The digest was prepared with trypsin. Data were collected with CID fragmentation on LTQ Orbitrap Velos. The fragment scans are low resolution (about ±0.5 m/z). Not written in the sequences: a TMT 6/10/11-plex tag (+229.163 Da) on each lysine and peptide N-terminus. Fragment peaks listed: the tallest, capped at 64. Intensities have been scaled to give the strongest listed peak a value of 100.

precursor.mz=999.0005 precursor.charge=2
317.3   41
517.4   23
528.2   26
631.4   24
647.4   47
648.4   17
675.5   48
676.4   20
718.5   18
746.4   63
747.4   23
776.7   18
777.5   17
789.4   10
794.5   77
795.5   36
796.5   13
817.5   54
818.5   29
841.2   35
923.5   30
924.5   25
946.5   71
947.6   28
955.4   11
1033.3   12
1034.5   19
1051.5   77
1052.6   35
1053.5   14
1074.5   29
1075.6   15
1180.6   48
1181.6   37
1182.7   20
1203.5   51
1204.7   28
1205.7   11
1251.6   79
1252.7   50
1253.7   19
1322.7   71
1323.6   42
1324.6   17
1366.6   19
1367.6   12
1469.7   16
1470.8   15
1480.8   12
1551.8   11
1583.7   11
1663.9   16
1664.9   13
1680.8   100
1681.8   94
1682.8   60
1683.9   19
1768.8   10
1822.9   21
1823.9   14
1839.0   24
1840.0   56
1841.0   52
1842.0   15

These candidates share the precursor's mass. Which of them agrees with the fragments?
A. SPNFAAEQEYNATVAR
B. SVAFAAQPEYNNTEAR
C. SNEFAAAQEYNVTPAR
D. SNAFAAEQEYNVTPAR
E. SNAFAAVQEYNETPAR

The answer is A, SPNFAAEQEYNATVAR. Matches among the b and y ions: 24 for A, 5 for B, 4 for C, 4 for D and 4 for E.

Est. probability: 99%
Peaks accounted for: y5 (517.4) | y6 (631.4) | y7 (794.5) | y8 (923.5) | y9 (1051.5) | y10 (1180.6) | y11 (1251.6) | y12 (1322.7) | y13 (1469.7) | y14 (1583.7) | y15 (1680.8) | y15²⁺ (841.2) | b1 (317.3) | b3 (528.2) | b4 (675.5) | b5 (746.4) | b6 (817.5) | b7 (946.5) | b8 (1074.5) | b9 (1203.5) | b10 (1366.6) | b11 (1480.8) | b12 (1551.8) | b15 (1822.9) | y9-NH3 (1034.5) | y15-NH3 (1663.9) | a4 (647.4) | a5 (718.5) | b4 isotope (676.4) | b5 isotope (747.4) | y7 isotope (795.5) | b6 isotope (818.5) | b7 isotope (947.6) | y9 isotope (1052.6) | b8 isotope (1075.6) | y10 isotope (1181.6) | b9 isotope (1204.7) | y11 isotope (1252.7) | y12 isotope (1323.6) | b10 isotope (1367.6) | y13 isotope (1470.8) | y15-NH3 isotope (1664.9) | y15 isotope (1681.8) | b15 isotope (1823.9)